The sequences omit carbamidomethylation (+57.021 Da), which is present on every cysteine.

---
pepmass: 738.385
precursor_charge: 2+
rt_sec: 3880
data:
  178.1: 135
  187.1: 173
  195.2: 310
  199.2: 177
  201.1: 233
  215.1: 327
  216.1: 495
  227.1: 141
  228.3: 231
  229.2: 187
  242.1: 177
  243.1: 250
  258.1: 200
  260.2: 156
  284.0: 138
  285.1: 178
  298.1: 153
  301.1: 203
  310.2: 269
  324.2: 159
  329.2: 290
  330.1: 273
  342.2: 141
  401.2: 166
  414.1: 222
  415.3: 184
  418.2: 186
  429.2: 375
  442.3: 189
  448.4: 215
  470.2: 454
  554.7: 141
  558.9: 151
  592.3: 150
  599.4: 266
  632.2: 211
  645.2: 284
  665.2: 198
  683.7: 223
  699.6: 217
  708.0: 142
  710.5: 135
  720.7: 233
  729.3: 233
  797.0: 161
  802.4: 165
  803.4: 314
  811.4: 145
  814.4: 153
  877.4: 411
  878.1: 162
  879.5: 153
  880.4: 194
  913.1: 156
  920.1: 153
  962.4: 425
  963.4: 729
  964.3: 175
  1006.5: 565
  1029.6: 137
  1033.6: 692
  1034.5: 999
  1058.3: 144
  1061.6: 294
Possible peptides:
#1 ELVQEYDEPILK	confident
PTMs: none
Molecular formula: C67H106N14O23
Share of listed intensity explained: 20%
Backbone bonds with an ion: 4 of 11
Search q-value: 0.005
Species: Mus musculus
Cleavage: one end was not made by the enzyme
Ions assigned: 215.1 [a2], 243.1 [b2], 260.2 [y2], 324.2 [b3-H2O], 342.2 [b3], 442.3 [a4], 470.2 [b4 or y4], 599.4 [y5 or b5], 729.3 [parent-H2O^2], 877.4 [y7 or b7], 1006.5 [y8]

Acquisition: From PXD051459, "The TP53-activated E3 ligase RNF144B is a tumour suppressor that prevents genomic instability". Species sampled: Mus musculus. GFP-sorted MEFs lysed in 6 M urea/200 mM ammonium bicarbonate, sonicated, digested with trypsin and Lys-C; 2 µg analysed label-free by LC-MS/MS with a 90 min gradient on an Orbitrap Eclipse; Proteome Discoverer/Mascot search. Sample details: material: oncogene-expressing (E1A, HRas G12V) mouse embryonic fibroblasts; genotype: Rnf144b knockdown (shRNA); medium: DMEM with 10% FBS. Protease for the digest: trypsin. Acquired on Orbitrap Eclipse with HCD. Low-resolution MS/MS; allow 0.5 m/z on fragment masses.